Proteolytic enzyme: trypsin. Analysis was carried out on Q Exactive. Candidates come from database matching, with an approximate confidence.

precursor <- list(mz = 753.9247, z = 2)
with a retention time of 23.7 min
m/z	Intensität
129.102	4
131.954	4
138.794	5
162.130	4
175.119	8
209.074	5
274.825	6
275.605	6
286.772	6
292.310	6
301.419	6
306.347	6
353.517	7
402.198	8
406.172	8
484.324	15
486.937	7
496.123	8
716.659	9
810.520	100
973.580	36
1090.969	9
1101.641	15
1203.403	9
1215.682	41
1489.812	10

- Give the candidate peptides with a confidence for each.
  KYNQYPTKPVIR - almost certain, 99%

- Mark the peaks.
  175.119 y1; 484.324 y4; 810.520 y7; 973.580 y8; 1101.641 y9; 1215.682 y10; 406.172 internal YNQ